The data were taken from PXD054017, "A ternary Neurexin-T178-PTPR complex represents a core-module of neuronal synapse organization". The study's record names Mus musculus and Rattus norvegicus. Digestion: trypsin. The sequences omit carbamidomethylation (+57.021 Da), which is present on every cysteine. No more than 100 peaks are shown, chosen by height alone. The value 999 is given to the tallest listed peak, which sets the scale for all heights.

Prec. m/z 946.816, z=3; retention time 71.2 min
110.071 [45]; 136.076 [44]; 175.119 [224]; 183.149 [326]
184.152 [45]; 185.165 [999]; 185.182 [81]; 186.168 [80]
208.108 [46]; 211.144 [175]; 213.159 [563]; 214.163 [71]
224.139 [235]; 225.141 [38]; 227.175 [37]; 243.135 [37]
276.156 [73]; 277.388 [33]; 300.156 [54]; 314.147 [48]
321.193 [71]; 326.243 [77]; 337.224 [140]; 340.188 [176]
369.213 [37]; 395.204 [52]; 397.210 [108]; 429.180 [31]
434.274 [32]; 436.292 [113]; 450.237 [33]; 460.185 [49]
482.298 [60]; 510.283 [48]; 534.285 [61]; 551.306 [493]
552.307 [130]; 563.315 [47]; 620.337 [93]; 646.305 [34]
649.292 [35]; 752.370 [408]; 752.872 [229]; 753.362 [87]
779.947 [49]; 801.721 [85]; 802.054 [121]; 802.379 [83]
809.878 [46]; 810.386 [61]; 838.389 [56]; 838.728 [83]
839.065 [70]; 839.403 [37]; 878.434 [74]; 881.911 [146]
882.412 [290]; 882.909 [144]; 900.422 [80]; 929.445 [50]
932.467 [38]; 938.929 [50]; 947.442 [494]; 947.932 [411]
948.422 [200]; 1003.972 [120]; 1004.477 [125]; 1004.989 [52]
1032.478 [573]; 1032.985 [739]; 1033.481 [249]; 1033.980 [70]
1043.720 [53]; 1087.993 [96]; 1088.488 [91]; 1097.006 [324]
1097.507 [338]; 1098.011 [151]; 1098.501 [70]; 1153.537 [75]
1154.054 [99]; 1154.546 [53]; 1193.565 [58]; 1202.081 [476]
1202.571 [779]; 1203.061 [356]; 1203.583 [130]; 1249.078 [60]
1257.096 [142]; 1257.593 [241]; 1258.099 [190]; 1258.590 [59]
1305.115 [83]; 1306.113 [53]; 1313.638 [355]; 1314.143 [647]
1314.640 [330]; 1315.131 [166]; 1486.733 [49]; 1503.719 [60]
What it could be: none found
Precursor neutral mass: 2837.426 Da